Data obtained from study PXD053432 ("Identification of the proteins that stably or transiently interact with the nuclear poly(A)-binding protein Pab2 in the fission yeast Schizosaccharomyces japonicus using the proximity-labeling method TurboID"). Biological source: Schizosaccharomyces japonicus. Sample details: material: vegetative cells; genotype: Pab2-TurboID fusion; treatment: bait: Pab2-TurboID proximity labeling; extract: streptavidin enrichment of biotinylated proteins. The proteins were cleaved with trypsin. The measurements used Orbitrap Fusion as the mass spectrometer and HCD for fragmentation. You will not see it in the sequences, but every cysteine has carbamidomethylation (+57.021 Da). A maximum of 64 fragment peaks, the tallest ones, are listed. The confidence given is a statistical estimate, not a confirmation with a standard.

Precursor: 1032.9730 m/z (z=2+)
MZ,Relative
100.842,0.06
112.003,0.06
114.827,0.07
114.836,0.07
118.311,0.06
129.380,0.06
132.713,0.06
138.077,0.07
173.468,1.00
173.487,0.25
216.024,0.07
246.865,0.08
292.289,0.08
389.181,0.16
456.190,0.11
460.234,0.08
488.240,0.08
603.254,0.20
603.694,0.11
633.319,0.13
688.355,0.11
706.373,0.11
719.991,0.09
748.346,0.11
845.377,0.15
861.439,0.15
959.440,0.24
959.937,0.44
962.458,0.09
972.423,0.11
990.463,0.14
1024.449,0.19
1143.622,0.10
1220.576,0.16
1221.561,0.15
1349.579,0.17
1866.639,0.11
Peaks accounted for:
456.19 → PGWD internal
603.25 → b_5+
633.32 → y_5+
748.35 → y_6+
845.38 → b_7+
861.44 → y_7+
959.44 → y_16++
959.94 → y_16++ iso1
990.46 → y_8+
1024.45 → precursor-NH3++
1220.58 → y_10+
Proposed sequence: FPGWDIETEELDDETLR [0.90]
PTMs: none; Theoretical neutral mass: 2063.9324 Da; Precursor error: -0.5 ppm; Intensity explained: 37%; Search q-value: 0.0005; Observed mass: 2063.931 Da; Order not shown by the fragments: P2-D5, I6-E7, T8-E9, D13-R17